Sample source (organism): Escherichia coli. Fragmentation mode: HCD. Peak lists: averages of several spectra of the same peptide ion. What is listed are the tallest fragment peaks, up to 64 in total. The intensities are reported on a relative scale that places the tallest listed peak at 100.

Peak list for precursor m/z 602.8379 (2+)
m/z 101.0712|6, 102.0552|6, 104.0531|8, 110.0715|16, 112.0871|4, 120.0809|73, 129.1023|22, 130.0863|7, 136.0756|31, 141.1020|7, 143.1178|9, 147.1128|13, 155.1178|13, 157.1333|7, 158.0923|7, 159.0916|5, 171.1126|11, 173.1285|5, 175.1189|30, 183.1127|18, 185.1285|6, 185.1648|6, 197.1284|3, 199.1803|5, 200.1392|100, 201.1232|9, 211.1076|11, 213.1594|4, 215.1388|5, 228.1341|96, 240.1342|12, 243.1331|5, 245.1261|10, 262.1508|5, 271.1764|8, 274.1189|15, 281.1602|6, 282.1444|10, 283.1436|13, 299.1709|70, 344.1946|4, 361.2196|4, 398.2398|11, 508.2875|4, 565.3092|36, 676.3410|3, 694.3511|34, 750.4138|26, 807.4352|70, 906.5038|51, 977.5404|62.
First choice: NLAVIEGFVSR
Assignment confidence: 99%
Theoretical neutral mass: 1203.6612 Da | Matched intensity: 77% | Residues the ladder does not order: N1-L2
Peak labels:
m/z 101.0712|6 = ?, 102.0552|6 = immonium E, 104.0531|8 = ?, 110.0715|16 = ?, 112.0871|4 = immonium R-NH3, 120.0809|73 = immonium F, 129.1023|22 = ?, 130.0863|7 = ?, 136.0756|31 = ?, 141.1020|7 = ?, 143.1178|9 = internal AV-CO, 147.1128|13 = ?, 155.1178|13 = ?, 157.1333|7 = internal LA-CO, 158.0923|7 = y1-NH3, 159.0916|5 = ?, 171.1126|11 = internal AV, 173.1285|5 = ?, 175.1189|30 = y1, 183.1127|18 = ?, 185.1285|6 = internal LA, 185.1648|6 = internal VI-CO, 197.1284|3 = ?, 199.1803|5 = ?, 200.1392|100 = a2, 201.1232|9 = ?, 211.1076|11 = b2-NH3, 213.1594|4 = internal VI, 215.1388|5 = internal IE-CO, 228.1341|96 = b2, 240.1342|12 = ?, 243.1331|5 = internal IE, 245.1261|10 = y2-NH3, 262.1508|5 = y2, 271.1764|8 = a3, 274.1189|15 = ?, 281.1602|6 = b3-H2O, 282.1444|10 = b3-NH3, 283.1436|13 = ?, 299.1709|70 = b3, 344.1946|4 = y3-NH3, 361.2196|4 = y3, 398.2398|11 = b4, 508.2875|4 = y4, 565.3092|36 = y5, 676.3410|3 = y6-H2O, 694.3511|34 = y6, 750.4138|26 = ?, 807.4352|70 = y7, 906.5038|51 = y8, 977.5404|62 = y9.